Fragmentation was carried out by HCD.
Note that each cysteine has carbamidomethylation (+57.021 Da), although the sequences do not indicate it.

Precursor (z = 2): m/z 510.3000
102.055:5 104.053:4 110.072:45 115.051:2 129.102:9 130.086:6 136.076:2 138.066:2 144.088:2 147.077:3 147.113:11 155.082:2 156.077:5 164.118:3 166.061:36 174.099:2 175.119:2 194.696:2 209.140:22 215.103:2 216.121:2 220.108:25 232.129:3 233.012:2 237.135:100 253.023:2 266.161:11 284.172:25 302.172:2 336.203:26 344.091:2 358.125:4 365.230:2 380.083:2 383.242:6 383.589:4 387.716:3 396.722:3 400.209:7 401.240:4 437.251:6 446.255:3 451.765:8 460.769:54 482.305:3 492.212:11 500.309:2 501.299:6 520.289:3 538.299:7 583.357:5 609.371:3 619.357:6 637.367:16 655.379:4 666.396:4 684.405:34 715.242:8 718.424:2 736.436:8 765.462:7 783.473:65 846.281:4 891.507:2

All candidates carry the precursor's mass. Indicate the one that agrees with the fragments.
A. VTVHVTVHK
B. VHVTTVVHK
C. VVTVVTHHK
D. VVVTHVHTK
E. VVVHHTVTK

Best fit: B

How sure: 0.90
What each peak is: y1 = 147.113, y2 = 284.172, y3 = 383.242, y4 = 482.305, y5 = 583.357, y6 = 684.405, y7 = 783.473, y8^2+ = 460.769, b2 = 237.135, b3 = 336.203, b4 = 437.251, b5 = 538.299, b6 = 637.367, b7 = 736.436, y1-H2O = 129.102, y1-NH3 = 130.086, y2-H2O = 266.161, y3-H2O = 365.230, y6-H2O = 666.396, y7-H2O = 765.462, y8-H2O^2+ = 451.765, b5-H2O = 520.289, b6-H2O = 619.357, b7-H2O = 718.424, a2 = 209.140, a6 = 609.371, precursor-H2O^2+ = 501.299, internal-VTT = 302.172, internal-VTTV = 401.240, Imm-H = 110.072